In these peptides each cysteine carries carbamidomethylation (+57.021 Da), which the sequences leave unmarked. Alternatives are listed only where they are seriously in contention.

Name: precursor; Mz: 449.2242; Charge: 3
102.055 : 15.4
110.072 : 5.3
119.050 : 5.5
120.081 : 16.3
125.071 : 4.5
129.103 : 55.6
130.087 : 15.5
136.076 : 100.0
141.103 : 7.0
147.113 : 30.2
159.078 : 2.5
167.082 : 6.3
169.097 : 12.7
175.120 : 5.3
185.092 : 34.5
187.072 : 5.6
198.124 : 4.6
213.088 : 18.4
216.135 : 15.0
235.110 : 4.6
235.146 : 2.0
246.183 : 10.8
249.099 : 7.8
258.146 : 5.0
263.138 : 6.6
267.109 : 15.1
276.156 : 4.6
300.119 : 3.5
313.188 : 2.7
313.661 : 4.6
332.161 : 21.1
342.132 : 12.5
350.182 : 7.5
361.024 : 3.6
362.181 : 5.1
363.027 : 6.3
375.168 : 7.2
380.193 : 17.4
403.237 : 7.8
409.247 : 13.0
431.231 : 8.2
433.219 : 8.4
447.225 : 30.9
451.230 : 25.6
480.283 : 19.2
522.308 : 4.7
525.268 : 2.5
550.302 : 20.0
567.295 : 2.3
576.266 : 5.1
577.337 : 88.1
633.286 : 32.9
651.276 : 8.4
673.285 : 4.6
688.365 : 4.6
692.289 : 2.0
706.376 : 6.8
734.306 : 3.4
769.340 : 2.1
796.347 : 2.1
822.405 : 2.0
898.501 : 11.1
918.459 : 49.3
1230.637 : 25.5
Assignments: 147.113 y1+ +K, 246.183 y2+ +V, 409.247 y3+ +Y, 480.283 y4+ +A, 577.337 y5+ +P, 706.376 y6+ +E, 918.459 y8+ +PD, 567.295 y10++ +SK, 1230.637 y11+ +P, 213.088 b2+ +DP, 300.119 b3+ +S, 525.268 b5+ +KP, 263.138 b5++, 769.340 b7+ +DE, 129.103 y1-H2O+, 130.087 y1-NH3+, 688.365 y6-H2O+, 185.092 a2+, 141.103 int(PA-CO), 169.097 int(PA), 198.124 int(SK-H2O), 216.135 int(SK), 235.110 int(AY), 313.188 int(PSK), 332.161 int(PAY), 342.132 int(PDE), 431.231 int(PAYV), 673.285 int(PDEPAY), 102.055 immonium E, 136.076 immonium Y
Likeliest peptide: DPSKPDEPAYVK (near certain, 99%)
PTMs: none
Elemental formula: C60H92N14O21
Matched intensity: 66%
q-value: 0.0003
From protein: BPL/LPL catalytic domain-containing protein (SMACR_00725, A0A8S9A2F1)
Residues: 530-541
Order taken from the database: none

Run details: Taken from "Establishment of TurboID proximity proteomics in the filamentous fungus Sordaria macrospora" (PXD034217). The origin of the sample is Sordaria macrospora. Experimental condition: material: mycelium; medium: Sordaria Westergaard's medium with 50 nM biotin and 40 mg/L arginine; time: 4 days growth; treatment: biotin boost 10 µM, 30 min; extract: biotin affinity purification (Strep-Tactin). Peptides were produced with trypsin as the protease. The instrument was Q Exactive HF. Processing: isotope clusters collapsed and converted to charge 1; other peaks left as measured.